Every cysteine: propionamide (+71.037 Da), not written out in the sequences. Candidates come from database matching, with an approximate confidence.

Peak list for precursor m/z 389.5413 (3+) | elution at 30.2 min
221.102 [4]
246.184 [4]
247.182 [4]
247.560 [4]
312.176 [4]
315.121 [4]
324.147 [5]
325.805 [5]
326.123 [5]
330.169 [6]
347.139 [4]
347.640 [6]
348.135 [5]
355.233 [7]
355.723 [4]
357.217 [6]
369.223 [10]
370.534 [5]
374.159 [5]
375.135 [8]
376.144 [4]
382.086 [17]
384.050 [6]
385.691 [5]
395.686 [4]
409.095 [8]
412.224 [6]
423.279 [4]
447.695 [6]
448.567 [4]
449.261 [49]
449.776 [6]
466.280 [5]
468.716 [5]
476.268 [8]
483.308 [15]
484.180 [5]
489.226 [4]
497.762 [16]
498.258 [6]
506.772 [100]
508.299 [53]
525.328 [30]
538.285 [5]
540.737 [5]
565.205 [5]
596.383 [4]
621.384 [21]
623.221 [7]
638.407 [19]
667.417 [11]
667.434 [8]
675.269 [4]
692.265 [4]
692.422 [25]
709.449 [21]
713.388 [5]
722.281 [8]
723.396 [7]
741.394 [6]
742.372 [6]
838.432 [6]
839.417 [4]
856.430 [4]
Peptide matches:
  GPDGMALPRPR (prob. 99%)
Elemental formula: C49H83N17O14S
Theoretical neutral mass: 1165.6026 Da
Mass error: -0.5 ppm
Share of listed intensity explained: 55%
Source protein: Major vault protein (MVP, Q14764)
Protein positions: 613-623
Neutral mass: 1165.602 Da
Residues the ladder does not order: G4-M5, P8-R11
Ion assignments: y6(2+) 355.23; y10(3+) 370.53; int(DGMA) 375.14; y8(2+) 449.26; y9-H2O(2+) 497.76; y9-NH3(2+) 498.26; y9(2+) 506.77; y4-NH3 508.30; y4 525.33; y5-NH3 621.38; y5 638.41; y6-NH3 692.42; y6 709.45

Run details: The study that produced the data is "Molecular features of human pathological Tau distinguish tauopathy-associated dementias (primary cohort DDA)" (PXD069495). The sample was sourced from Homo sapiens. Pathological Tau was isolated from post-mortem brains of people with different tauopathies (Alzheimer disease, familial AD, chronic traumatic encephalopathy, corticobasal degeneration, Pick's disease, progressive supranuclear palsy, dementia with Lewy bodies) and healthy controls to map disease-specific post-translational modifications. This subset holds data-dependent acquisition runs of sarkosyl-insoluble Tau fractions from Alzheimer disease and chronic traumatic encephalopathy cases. Conditions of this sample: material: cerebral cortex; clinical group: chronic traumatic encephalopathy; extract: sarkosyl-insoluble fraction. The digestion used trypsin. Acquisition instrument: timsTOF Pro.